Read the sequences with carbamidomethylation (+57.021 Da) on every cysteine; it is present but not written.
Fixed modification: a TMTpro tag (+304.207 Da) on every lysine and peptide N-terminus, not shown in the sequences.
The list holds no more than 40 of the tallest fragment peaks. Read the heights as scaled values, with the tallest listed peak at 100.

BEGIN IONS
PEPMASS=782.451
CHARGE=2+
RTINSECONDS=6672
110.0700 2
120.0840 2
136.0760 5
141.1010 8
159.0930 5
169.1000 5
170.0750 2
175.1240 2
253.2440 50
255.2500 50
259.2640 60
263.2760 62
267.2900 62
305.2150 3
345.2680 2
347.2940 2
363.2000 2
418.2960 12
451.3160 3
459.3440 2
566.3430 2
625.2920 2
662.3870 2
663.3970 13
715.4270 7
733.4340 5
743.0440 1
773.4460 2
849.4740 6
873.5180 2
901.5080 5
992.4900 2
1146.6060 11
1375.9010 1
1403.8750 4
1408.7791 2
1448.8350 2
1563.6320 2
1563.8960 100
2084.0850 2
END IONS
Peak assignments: 159.0930 W immonium, 305.2150 whole tag, 418.2960 b1, 451.3160 y1, 566.3430 y2, 663.3970 y3, 715.4270 b4, 773.4460 p-H2O^2, 849.4740 y4, 901.5080 b5, 1146.6060 y7, 1563.8960 p
Putative IDs:
* LPAEWPDK (90%)
Mods: only the fixed ones
Chemical formula: C61[13C]14H116N12[15N]4O19
Theoretical neutral mass: 1562.8954 Da
Matched intensity: 33%
Backbone bonds with an ion: 5 of 7
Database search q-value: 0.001
Measured neutral mass: 1562.887 Da
Residues whose order the peaks leave open: P2-E4

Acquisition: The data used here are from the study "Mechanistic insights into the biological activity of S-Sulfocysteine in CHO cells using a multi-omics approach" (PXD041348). The sample was prepared from Cricetulus griseus. Recorded for this sample: run type: fraction series; strain: CHO-K1 GS; material: cells; extract: tryptic peptides, high pH reversed-phase fraction; fraction: fraction 3. Digestion was done with trypsin. Spectra were acquired on timsTOF Pro.